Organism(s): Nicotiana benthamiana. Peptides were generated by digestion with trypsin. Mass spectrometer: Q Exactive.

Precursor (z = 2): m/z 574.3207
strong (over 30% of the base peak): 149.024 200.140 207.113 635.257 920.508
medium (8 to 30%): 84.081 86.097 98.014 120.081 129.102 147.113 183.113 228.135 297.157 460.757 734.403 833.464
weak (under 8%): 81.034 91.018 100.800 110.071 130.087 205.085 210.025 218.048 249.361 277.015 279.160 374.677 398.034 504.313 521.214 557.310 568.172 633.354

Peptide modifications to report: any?
No reportable modification.

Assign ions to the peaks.
147.11 y1 +K
504.31 y4 +TQK
633.35 y5 +E
734.40 y6 +T
833.46 y7 +V
920.51 y8 +S
460.76 y8++
228.14 b2 +NI
129.10 y1-H2O
130.09 y1-NH3
297.16 b3-H2O
200.14 a2
84.08 immonium K-NH3
86.10 immonium L/I

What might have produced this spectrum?
NISVTETQKK (prob. 99%)

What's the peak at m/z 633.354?
m/z 633.354 corresponds to y5, i.e. the last 5 residues (ETQKK), charge 1+.

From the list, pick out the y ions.
y1, y4, y5, y6, y7 and y8.

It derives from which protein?
Uncharacterized protein At2g34160-like (LOC104222383, A0A1U7VVT8, Nicotiana sylvestris), residues 10 to 19.